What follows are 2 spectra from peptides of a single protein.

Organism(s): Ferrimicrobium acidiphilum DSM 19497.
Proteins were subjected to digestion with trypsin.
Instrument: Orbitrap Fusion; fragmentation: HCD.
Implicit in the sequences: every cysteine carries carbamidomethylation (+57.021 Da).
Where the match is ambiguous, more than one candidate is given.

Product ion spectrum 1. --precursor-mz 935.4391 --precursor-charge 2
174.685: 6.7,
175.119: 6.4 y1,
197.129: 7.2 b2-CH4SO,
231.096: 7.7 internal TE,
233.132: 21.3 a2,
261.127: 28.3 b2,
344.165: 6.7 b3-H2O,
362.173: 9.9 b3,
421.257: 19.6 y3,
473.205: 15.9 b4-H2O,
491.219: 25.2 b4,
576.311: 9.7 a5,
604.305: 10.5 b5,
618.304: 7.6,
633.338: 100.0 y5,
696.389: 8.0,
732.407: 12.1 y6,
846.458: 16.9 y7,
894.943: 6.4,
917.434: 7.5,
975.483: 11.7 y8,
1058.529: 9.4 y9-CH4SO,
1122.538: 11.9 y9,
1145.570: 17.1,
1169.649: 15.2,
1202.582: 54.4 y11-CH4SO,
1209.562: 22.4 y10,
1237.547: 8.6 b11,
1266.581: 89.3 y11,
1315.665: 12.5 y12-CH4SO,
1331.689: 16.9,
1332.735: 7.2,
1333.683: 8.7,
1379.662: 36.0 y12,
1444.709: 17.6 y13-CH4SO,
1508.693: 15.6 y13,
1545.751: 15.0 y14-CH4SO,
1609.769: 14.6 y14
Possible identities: {"M[Oxidation]LTEIGSM[Oxidation]ENVPDFVR": "99%"}

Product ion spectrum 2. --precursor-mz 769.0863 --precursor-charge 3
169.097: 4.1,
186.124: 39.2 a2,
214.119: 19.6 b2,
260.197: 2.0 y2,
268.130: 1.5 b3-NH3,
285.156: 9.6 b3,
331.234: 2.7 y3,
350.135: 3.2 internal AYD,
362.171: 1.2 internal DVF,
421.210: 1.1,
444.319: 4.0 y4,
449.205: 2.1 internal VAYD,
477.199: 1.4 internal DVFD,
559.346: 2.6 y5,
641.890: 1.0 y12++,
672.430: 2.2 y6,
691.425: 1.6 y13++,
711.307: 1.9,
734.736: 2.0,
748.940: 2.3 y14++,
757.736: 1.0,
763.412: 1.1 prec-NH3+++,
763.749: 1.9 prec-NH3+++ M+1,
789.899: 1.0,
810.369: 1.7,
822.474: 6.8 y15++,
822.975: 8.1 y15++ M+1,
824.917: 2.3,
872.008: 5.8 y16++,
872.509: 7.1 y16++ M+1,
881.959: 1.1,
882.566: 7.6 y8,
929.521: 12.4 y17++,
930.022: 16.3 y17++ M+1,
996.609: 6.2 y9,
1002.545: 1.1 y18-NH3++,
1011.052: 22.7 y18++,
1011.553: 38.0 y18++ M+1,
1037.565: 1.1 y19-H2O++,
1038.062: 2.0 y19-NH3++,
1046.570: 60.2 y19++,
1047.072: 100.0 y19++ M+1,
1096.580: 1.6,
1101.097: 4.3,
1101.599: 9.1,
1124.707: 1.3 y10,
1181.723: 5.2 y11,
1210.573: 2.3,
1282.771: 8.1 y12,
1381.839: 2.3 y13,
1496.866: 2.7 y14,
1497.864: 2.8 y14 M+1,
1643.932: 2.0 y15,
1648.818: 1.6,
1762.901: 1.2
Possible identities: {"NVAYDVFDVTGKNPLLDIALK": "99%"}

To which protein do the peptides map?
Citrate synthase (aarA, A0A0D8FWD8).

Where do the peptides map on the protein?
MLTEIGSMENVPDFVR (273-288), NVAYDVFDVTGKNPLLDIALK (317-337).

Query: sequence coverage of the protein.
37 of 422 residues covered (9%).